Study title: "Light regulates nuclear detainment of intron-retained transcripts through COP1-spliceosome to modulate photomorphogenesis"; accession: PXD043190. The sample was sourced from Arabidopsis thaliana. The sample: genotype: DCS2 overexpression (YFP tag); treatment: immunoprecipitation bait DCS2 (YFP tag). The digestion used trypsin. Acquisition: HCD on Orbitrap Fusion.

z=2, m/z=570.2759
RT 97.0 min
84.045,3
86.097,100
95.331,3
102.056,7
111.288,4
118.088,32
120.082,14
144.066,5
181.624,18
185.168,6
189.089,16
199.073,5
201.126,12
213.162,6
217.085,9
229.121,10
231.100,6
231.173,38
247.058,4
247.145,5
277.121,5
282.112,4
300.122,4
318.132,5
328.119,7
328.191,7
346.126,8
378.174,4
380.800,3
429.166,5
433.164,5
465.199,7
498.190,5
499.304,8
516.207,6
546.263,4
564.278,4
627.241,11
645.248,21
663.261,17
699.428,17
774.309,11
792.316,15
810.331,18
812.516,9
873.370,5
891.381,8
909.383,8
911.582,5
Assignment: DTESTEFVIV
Confidence: 0.99
Modified residues: none
Precursor error: -1.9 ppm
Intensity explained: 68%
Backbone bonds with an ion: 7 of 9
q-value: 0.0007
Cleavage: one end was not made by the enzyme
Assignments:
84.045,3 "immonium E-H2O"
86.097,100 "immonium L/I"
95.331,3 "?"
102.056,7 "immonium E"
111.288,4 "?"
118.088,32 "y1"
120.082,14 "immonium F"
144.066,5 "?"
181.624,18 "?"
185.168,6 "?"
189.089,16 "a2"
199.073,5 "b2-H2O"
201.126,12 "?"
213.162,6 "y2-H2O"
217.085,9 "b2"
229.121,10 "?"
231.100,6 "internal TE"
231.173,38 "y2"
247.058,4 "?"
247.145,5 "internal FV"
277.121,5 "internal EF"
282.112,4 "?"
300.122,4 "?"
318.132,5 "a3"
328.119,7 "b3-H2O"
328.191,7 "?"
346.126,8 "b3"
378.174,4 "internal TEF"
380.800,3 "?"
429.166,5 "?"
433.164,5 "b4"
465.199,7 "?"
498.190,5 "?"
499.304,8 "?"
516.207,6 "b5-H2O"
546.263,4 "?"
564.278,4 "?"
627.241,11 "?"
645.248,21 "b6-H2O"
663.261,17 "b6"
699.428,17 "?"
774.309,11 "?"
792.316,15 "b7-H2O"
810.331,18 "b7"
812.516,9 "?"
873.370,5 "?"
891.381,8 "b8-H2O"
909.383,8 "b8"
911.582,5 "?"